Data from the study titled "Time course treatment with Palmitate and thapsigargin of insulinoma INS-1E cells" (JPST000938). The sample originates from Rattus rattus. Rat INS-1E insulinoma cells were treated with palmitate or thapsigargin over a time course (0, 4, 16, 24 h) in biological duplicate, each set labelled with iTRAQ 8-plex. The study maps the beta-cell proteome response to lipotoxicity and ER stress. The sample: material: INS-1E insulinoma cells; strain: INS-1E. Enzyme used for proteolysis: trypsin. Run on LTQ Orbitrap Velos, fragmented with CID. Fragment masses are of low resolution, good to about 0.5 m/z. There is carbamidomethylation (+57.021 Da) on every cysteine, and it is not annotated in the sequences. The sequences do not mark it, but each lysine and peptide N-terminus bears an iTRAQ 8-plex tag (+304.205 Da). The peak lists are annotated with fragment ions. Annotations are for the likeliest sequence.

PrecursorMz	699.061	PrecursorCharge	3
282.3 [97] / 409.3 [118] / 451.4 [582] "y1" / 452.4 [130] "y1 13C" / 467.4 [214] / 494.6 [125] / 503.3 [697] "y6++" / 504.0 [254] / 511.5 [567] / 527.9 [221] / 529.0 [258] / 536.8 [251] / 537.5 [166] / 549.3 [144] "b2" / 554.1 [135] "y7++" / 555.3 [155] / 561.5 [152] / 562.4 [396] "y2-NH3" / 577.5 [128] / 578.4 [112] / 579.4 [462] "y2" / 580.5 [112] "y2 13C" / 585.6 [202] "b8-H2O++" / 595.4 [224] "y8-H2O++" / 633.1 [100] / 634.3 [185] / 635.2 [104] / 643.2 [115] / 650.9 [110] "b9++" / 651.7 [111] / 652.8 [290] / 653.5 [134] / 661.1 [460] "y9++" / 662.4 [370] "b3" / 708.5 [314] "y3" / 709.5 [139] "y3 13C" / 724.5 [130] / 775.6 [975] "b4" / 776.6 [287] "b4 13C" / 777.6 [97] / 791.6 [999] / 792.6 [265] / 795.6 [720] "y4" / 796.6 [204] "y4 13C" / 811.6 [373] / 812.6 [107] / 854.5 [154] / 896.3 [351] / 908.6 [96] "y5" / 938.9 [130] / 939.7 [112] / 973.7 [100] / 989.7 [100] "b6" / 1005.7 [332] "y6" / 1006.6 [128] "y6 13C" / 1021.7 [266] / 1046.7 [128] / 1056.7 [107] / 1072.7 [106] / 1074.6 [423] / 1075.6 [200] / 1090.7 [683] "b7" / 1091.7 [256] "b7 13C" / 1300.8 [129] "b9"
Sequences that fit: {"DEILP[Oxidation]TTPISEQK": "45%", "DEILPTTP[Oxidation]ISEQK": "25%"}
The peaks do not settle the modification site.
Measured neutral mass: 2094.161 Da